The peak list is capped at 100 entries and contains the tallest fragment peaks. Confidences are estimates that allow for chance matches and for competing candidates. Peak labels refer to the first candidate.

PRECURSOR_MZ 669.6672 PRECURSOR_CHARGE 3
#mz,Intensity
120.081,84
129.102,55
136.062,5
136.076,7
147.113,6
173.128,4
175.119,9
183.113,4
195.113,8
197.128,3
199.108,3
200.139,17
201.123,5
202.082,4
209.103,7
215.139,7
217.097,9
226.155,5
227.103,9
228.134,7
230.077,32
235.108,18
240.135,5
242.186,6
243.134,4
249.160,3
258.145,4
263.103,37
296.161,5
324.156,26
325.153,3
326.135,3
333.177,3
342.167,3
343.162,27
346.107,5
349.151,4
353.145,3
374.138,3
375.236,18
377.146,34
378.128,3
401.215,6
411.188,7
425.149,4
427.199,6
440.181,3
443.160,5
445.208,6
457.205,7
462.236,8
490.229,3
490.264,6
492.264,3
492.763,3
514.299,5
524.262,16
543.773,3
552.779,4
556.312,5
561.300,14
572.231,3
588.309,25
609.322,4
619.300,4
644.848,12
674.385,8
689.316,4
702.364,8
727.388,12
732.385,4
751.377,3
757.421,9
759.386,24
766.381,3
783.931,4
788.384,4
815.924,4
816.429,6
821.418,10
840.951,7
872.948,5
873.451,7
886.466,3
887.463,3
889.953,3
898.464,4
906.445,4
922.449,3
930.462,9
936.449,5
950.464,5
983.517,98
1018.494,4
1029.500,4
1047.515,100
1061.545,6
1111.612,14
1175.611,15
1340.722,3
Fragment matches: y9 1047.52, y9-CH4SO 983.52, imm. F 120.08, b2 263.10, b3 377.15, int(DN) 230.08, int(DNI) 343.16, y10++ 588.31, a2 235.11, y3 375.24, int(NI-CO) 200.14, y9++ 524.26, y10 1175.61, y5 561.30, y10-CH4SO 1111.61, y11++ 644.85, y7 821.42, y1 175.12, int(PE) 227.10, y16++ 930.46, y7-CH4SO 757.42, y6 674.39, a4 462.24, y12++ 702.36, int(NI) 228.13, y15++ iso1 873.45, int(DNIN) 457.21, y15-CH4SO++ 840.95, int(IK) 242.19, y4 490.26, y14++ iso1 816.43, y10-CH4SO++ 556.31, y15++ 872.95, y8 950.46, int(KP) 226.16, int(SI) 201.12, int(DN-CO) 202.08, int(SI-CO) 173.13, y16-CH4SO++ 898.46, y14-CH4SO++ 783.93, y14++ 815.92, int(SI-H2O) 183.11, a3 349.15, y9-H2O 1029.50, int(PE-CO) 199.11, y8-CH4SO iso1 887.46, int(PEM[+15.9949]) 374.14, y9-CH4SO++ iso1 492.76, y8-CH4SO 886.47, b4 490.23, y9-CH4SO++ 492.26
Proposed peptide: FDNINDIKPEM[+15.9949]LADSIR
Certainty: 99%
Close rivals: none found
PTMs: oxidation on M11
Chemical formula: C86H139N23O30S
Explained intensity: 70%
Cleavages seen: 15 of 16
Residues whose order the peaks leave open: S15-I16

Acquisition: The material is from Borreliella burgdorferi. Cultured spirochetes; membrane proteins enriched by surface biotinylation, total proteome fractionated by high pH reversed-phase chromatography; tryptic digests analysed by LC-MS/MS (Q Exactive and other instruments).